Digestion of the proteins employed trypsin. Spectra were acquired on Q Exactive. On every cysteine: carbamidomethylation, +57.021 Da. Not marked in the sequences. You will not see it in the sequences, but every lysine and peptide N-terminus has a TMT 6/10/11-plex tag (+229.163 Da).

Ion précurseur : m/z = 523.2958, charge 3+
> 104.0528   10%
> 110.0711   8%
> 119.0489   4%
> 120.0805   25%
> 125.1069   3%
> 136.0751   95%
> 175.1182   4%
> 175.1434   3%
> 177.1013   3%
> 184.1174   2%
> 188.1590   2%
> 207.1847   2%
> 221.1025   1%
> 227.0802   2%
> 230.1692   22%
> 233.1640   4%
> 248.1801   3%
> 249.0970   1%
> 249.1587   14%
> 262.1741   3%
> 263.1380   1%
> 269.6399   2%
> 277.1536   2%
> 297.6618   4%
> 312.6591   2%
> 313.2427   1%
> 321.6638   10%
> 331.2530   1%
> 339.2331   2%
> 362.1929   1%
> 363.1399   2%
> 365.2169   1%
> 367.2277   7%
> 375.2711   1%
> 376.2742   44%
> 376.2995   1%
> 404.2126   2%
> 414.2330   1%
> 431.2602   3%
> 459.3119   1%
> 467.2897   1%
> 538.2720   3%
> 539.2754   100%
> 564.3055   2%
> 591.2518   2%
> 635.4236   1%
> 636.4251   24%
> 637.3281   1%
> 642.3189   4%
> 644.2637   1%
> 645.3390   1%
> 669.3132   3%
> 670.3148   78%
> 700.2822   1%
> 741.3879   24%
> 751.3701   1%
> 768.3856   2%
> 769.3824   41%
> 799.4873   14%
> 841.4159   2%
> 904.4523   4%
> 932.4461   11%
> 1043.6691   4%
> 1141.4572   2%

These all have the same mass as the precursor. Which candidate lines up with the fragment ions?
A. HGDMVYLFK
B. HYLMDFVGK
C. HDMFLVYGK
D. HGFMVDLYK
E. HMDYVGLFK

Answer: A
Matched b and y fragment ions: 10 for A, 3 for B, 3 for C, 3 for D and 6 for E.

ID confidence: confident
Annotated peaks: 104.0528 -> imm M, 110.0711 -> imm H, 120.0805 -> imm F, 136.0751 -> imm Y, 184.1174 -> b1^2, 230.1692 -> whole tag, 249.1587 -> internal-YL-CO, 262.1741 -> y2^2, 263.1380 -> internal-VY, 277.1536 -> internal-YL, 339.2331 -> a1, 367.2277 -> b1, 376.2742 -> y1, 539.2754 -> b3, 564.3055 -> y7-NH3^2, 636.4251 -> y3, 642.3189 -> a4, 670.3148 -> b4, 741.3879 -> a5, 751.3701 -> b5-H2O, 769.3824 -> b5, 799.4873 -> y4, 904.4523 -> a6, 932.4461 -> b6